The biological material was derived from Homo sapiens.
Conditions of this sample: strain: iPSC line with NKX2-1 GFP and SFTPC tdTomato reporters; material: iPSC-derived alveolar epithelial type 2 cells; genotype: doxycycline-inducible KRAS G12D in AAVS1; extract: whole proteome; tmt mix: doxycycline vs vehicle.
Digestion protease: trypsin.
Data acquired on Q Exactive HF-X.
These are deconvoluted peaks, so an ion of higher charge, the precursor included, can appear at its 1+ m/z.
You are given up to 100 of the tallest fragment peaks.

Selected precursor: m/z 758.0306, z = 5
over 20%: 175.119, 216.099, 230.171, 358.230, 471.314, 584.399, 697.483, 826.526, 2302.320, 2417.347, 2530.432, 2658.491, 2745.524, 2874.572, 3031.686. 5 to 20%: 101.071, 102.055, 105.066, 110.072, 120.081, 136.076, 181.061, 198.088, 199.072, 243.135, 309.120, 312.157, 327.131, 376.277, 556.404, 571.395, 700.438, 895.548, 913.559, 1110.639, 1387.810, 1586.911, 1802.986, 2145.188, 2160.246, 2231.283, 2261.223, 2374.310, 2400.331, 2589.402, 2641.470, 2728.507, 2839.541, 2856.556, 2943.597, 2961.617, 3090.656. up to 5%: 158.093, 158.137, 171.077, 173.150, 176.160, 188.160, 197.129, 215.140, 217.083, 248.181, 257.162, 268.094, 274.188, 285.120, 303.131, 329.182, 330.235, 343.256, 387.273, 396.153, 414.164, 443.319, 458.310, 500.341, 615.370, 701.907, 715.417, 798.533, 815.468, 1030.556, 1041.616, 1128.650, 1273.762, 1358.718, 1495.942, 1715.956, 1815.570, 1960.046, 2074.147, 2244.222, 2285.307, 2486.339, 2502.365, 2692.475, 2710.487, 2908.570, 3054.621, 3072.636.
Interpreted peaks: {"175.12": "y1", "274.19": "y2", "387.27": "y3", "458.31": "y4", "571.40": "y5", "700.44": "y6", "815.47": "y7", "1030.56": "y9", "1387.81": "y10", "1586.91": "y12", "1715.96": "y13", "1802.99": "y14", "2160.25": "y15", "2231.28": "y16", "2302.32": "y17", "2417.35": "y18", "2530.43": "y19", "2658.49": "y20", "2745.52": "y21", "358.23": "b1", "471.31": "b2", "584.40": "b3", "697.48": "b4", "826.53": "b5", "913.56": "b6", "1041.62": "b7", "1128.65": "b8", "158.09": "y1-NH3", "257.16": "y2-NH3", "2285.31": "y17-NH3", "2400.33": "y18-NH3", "2641.47": "y20-NH3", "2728.51": "y21-NH3", "2856.56": "y22-NH3", "2943.60": "y23-NH3", "3072.64": "y24-NH3", "895.55": "b6-H2O", "1110.64": "b8-H2O", "330.24": "a1", "443.32": "a2", "556.40": "a3", "798.53": "a5", "198.09": "int SQ-H2O", "199.07": "int ES-H2O", "215.14": "int LE-CO", "216.10": "int SQ", "217.08": "int ES", "243.14": "int LE", "285.12": "int SQS-H2O", "303.13": "int SQS", "329.18": "int SQL", "500.34": "int AAK[TMT6plex]", "615.37": "int DAAK[TMT6plex]", "101.07": "immonium Q", "102.06": "immonium E", "230.17": "tag ion"}
Matches: {"[TMT6plex]-QLLLESQSQLDAAK[TMT6plex]SEAQK[TMT6plex]QSDELALVR": "high, 99%"}
PTMs: a TMT 6/10/11-plex tag on the N-terminus, a TMT 6/10/11-plex tag on K14 and a TMT 6/10/11-plex tag on K19 | Elemental formula: C155[13C]12H284N41[15N]3O54 | Precursor mass error: +0.6 ppm | Bonds covered: 25 of 27 | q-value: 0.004 | Protein match: Ribosome-binding protein 1 (RRBP1, Q9P2E9) | Residues: 1228-1255 | Protein's organism: Homo sapiens